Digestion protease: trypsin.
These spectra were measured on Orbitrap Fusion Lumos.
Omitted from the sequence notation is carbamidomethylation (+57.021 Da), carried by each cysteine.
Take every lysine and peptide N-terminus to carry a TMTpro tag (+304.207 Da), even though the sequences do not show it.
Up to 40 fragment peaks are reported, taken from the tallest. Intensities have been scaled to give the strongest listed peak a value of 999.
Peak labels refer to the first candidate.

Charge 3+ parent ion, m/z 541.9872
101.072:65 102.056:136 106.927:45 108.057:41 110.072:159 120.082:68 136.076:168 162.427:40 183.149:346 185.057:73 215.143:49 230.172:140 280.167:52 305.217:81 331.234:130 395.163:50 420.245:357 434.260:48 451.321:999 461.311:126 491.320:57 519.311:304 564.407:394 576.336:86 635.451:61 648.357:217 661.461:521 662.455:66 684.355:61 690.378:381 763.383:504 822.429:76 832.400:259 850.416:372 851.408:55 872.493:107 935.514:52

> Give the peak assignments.
451.321: y1 +K; 564.407: y2 +I; 661.461: y3 +P; 331.234: y3(2+); 420.245: b1 +D; 519.311: b2 +V; 648.357: b3 +E; 763.383: b4 +D; 850.416: b5 +S; 832.400: b5-H2O; 491.320: a2; 102.056: immonium E; 305.217: whole tag

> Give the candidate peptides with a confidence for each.
DVEDSLPIK 0.99

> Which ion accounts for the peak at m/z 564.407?
The identity of the m/z 564.407 peak is y2: the last 2 residues (IK), charge 1+.

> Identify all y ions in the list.
y1, y2 and y3.

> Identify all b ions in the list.
b1, b2, b3, b4 and b5.